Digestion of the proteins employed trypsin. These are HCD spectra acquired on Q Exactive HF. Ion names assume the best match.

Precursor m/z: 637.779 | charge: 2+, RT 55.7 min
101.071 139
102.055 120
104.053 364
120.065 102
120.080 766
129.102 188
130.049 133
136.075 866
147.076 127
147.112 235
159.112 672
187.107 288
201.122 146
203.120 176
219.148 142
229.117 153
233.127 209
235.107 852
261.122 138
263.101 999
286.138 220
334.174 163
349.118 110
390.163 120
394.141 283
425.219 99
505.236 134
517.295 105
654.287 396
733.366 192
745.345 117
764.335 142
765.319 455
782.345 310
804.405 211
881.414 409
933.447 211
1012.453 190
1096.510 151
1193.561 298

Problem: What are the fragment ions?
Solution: 263.101 -> b2, 235.107 -> a2, 120.080 -> immonium F, 765.319 -> y7-NH3, 881.414 -> y8, 654.287 -> y6, 104.053 -> immonium M, 782.345 -> y7, 394.141 -> b3, 147.112 -> y1, 1012.453 -> y9, 129.102 -> y1-H2O, 764.335 -> y7-H2O, 101.071 -> immonium Q, 261.122 -> y2-NH3, 425.219 -> y3

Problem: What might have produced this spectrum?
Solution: DFMVQGGDFMK
Conf.: 99%

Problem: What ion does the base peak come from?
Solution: The m/z 263.101 peak is b2, meaning the first 2 residues (DF), charge 1+.

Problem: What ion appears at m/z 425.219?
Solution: m/z: 425.219 | Ion: y3 | Description: the last 3 residues (FMK), charge 1+